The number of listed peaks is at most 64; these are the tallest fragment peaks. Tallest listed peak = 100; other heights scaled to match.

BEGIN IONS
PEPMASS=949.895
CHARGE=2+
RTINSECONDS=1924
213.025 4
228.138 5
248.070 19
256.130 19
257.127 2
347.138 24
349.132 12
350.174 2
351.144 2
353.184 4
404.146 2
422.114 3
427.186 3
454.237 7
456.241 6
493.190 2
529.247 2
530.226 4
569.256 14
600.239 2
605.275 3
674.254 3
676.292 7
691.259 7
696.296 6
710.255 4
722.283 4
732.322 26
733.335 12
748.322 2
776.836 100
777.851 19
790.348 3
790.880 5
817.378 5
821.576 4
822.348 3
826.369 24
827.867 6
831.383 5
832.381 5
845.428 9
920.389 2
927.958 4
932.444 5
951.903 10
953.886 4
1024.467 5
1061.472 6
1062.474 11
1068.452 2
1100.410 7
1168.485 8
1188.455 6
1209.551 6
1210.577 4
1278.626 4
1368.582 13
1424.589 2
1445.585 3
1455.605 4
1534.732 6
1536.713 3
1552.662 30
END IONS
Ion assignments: 248.070 is b2 | 347.138 is b3 | 454.237 is y4 | 569.256 is y5 | 676.292 is y11-NH3++ | 691.259 is b6 | 722.283 is internal PSC(+57.02)FET | 732.322 is y6 | 776.836 is y13++ | 817.378 is y14-H2O++ | 826.369 is y14++ | 831.383 is y7 | 932.444 is y8 | 1061.472 is y9 | 1368.582 is y11 | 1445.585 is b12 | 1455.605 is y12 | 1552.662 is y13
Best candidate: SC(+57.02)VPSC(+57.02)FETVYDGYSK - 99%
PTMs: carbamidomethylation on C2 and carbamidomethylation on C6 | Explained intensity: 55% | Protein: Uncharacterized protein (LYNX1, A0AC11DCQ2) | Protein positions: 63-78 | Protein's organism: Ovis aries | Order not shown by the fragments: S1-C2, G13-K16

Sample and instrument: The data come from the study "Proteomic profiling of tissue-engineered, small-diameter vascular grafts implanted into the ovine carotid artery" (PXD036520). The material is from Ovis aries. Digestion protease: trypsin. The measurements were made on timsTOF Pro.